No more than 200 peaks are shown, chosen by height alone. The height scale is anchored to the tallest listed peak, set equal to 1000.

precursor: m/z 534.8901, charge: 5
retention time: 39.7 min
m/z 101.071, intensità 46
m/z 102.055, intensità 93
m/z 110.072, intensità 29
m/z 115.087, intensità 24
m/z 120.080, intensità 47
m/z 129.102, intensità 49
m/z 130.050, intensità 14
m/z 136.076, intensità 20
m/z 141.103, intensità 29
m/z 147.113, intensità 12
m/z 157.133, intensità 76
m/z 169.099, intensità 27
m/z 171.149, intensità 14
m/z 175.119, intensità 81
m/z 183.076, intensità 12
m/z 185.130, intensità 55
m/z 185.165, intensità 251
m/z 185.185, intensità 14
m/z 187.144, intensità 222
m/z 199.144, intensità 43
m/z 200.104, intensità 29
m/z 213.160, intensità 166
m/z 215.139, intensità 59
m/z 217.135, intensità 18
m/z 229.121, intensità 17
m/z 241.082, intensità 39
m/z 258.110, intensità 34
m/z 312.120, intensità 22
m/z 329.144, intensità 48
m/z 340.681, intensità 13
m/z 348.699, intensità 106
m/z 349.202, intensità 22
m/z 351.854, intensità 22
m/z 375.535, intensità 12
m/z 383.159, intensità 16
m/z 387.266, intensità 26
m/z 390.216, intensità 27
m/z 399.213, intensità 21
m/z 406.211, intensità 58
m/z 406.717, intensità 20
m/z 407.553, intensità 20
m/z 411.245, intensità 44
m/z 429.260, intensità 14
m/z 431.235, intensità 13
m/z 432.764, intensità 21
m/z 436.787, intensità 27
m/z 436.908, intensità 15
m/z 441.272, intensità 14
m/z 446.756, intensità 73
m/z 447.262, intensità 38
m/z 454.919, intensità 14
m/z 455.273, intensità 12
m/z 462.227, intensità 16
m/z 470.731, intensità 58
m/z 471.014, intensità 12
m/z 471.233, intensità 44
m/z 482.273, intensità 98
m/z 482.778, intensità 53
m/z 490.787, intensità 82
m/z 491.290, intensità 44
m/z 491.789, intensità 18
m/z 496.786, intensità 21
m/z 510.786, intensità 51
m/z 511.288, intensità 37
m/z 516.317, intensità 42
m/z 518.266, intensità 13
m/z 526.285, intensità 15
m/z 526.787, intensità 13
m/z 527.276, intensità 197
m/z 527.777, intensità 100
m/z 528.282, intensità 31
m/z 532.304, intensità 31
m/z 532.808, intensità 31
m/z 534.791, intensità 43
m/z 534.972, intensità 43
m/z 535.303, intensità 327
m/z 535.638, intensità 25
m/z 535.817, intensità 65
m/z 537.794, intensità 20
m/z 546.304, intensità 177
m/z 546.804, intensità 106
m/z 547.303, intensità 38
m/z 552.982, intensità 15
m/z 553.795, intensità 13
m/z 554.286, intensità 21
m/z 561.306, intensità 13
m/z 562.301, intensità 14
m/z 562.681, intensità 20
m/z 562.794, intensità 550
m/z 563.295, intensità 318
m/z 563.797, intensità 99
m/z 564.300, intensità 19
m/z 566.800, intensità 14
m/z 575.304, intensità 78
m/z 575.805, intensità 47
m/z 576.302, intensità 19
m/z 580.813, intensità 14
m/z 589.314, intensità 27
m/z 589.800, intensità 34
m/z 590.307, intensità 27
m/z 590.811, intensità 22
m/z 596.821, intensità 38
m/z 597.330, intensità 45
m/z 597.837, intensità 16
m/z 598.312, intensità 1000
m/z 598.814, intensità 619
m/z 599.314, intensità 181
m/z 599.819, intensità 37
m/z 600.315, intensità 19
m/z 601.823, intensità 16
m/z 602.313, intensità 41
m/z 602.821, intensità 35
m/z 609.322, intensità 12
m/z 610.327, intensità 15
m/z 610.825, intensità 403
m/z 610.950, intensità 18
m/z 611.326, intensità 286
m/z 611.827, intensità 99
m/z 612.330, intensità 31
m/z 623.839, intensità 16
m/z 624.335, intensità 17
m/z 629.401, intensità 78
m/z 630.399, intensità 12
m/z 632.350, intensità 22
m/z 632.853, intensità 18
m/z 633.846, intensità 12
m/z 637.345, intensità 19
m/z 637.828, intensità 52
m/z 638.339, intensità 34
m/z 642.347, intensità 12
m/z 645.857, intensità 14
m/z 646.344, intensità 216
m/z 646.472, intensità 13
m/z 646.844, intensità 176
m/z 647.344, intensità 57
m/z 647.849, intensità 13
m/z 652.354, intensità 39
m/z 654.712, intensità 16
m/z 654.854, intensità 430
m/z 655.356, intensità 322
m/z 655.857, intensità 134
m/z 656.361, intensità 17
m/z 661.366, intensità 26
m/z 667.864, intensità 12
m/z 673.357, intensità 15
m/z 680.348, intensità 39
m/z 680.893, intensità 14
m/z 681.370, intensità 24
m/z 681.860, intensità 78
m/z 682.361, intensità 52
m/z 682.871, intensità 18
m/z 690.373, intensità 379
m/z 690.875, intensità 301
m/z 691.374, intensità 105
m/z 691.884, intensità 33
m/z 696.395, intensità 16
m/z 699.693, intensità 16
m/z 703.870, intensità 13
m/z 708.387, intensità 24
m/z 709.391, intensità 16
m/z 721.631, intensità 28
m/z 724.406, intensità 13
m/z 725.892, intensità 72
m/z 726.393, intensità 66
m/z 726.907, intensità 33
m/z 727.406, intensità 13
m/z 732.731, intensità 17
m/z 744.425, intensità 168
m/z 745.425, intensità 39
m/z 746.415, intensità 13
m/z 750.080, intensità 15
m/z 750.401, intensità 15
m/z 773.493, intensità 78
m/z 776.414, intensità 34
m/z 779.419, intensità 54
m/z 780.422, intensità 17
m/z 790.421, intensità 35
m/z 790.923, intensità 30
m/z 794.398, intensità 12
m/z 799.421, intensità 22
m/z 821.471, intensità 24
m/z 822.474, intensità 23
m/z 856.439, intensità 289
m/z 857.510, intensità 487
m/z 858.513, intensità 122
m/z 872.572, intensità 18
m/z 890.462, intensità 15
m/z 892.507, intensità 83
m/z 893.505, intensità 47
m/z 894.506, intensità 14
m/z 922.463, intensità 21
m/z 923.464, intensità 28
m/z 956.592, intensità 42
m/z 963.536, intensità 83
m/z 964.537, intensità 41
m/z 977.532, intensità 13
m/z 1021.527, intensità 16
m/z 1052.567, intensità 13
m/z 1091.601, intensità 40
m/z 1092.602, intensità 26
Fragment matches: 175.119 y1 | 411.245 y3 | 696.395 y5 | 348.699 y5++ | 406.211 y6++ | 470.731 y7++ | 527.276 y8++ | 351.854 y8+++ | 562.794 y9++ | 375.535 y9+++ | 598.312 y10++ | 399.213 y10+++ | 654.854 y11++ | 436.908 y11+++ | 690.373 y12++ | 725.892 y13++ | 790.421 y14++ | 169.099 b2 | 680.348 b6 | 340.681 b6++ | 779.419 b7 | 390.216 b7++ | 892.507 b8 | 446.756 b8++ | 963.536 b9 | 482.273 b9++ | 1091.601 b10 | 546.304 b10++ | 610.825 b11++ | 646.344 b12++ | 681.860 b13++ | 794.398 y6-NH3 | 518.266 y8-H2O++ | 553.795 y9-H2O++ | 554.286 y9-NH3++ | 589.314 y10-H2O++ | 589.800 y10-NH3++ | 645.857 y11-H2O++ | 681.370 y12-H2O++ | 537.794 b10-NH3++ | 601.823 b11-H2O++ | 602.313 b11-NH3++ | 637.345 b12-H2O++ | 637.828 b12-NH3++ | 673.357 b13-NH3++ | 141.103 a2 | 652.354 a6 | 157.133 int(LA-CO) | 185.130 int(LA) | 185.165 int(VL-CO) | 200.104 int(AQ) | 213.160 int(VL) | 258.110 int(QE) | 329.144 int(AQE) | 708.387 int(PFNLHV) | 101.071 imm Q | 102.055 imm E | 110.072 imm H | 120.080 imm F | 349.202 y5++ M+1 | 406.717 y6++ M+1 | 447.262 b8++ M+1 | 471.233 y7++ M+1 | 482.778 b9++ M+1 | 527.777 y8++ M+1 | 528.282 y8++ M+2 | 546.804 b10++ M+1 | 547.303 b10++ M+2 | 563.295 y9++ M+1 | 563.797 y9++ M+2 | 564.300 y9++ M+3 | 590.307 y10-NH3++ M+1 | 590.811 y10-NH3++ M+2 | 598.814 y10++ M+1 | 599.314 y10++ M+2 | 599.819 y10++ M+3 | 611.326 b11++ M+1 | 611.827 b11++ M+2 | 612.330 b11++ M+3 | 646.844 b12++ M+1 | 647.344 b12++ M+2 | 647.849 b12++ M+3 | 655.356 y11++ M+1 | 655.857 y11++ M+2 | 656.361 y11++ M+3 | 682.361 b13++ M+1 | 690.875 y12++ M+1 | 691.374 y12++ M+2 | 709.391 int(PFNLHV) M+1 | 726.393 y13++ M+1 | 780.422 b7 M+1 | 790.923 y14++ M+1 | 893.505 b8 M+1 | 894.506 b8 M+2 | 964.537 b9 M+1 | 1092.602 b10 M+1
Peptide candidates:
- APFNLHVLAQEAALAALEDREHVR	99%
Elemental formula: C118H188N36O35
Precursor error: +3.9 ppm
Matched intensity: 70%
Backbone bonds with an ion: 17 of 23
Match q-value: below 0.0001
Measured neutral mass: 2669.414 Da
Order not fixed by the main ion series: A1-P2, F3-H6, R20-E21, H22-V23

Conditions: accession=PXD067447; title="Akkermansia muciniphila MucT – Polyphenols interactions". Material from Akkermansia muciniphila ATCC BAA-835 was analysed. Sample details: strain: MucT (ATCC BAA-835); material: cells; medium: basal medium; treatment: vehicle control; time: 21 h. The digest was prepared with trypsin. The measurements used Orbitrap Exploris 480 as the mass spectrometer and HCD for fragmentation.